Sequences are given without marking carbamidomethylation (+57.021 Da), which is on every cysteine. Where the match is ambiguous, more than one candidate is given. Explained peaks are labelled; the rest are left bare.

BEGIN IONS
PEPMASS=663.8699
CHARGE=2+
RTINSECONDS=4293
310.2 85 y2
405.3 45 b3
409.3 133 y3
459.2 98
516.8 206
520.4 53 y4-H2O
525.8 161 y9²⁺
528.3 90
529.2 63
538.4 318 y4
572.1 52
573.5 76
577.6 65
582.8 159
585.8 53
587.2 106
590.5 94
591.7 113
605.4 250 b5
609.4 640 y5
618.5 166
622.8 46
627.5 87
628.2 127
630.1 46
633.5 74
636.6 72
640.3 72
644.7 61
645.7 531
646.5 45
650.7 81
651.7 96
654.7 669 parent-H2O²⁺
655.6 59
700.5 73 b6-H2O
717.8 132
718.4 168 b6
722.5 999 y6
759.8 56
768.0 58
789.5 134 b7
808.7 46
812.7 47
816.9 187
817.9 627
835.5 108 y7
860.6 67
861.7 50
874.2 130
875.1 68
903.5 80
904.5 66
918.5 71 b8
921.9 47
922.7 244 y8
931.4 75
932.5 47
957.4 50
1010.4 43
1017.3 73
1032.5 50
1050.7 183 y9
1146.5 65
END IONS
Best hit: YLQSLLAEVER(+6)
Assignment confidence: secure
Alternatives: none close
Modifications: a heavy SILAC label on R11; Elemental formula: C53[13C]6H97N15O19; Calculated mass: 1325.7286 Da; Precursor mass error: -2.6 ppm; Matched intensity: 47%; Bond coverage: 8 of 10; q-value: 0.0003; Source protein: Luc7-like protein 3 (Luc7l3, Q5SUF2); Neutral mass: 1325.725 Da

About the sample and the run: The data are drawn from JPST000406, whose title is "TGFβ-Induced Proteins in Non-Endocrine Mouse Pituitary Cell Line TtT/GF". In terms of species, the sample is from Mus musculus. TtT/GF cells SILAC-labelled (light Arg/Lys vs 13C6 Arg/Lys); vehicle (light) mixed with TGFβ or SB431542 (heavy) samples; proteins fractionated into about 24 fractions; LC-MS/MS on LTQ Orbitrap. Sample conditions: strain: TtT/GF; material: cultured cells; silac mix: vehicle (light) and SB431542 TGFβ receptor I inhibitor (heavy); fraction: fraction 4. Cleaved with trypsin. Recorded on LTQ Orbitrap. Expect fragment mass errors of up to 0.5 m/z.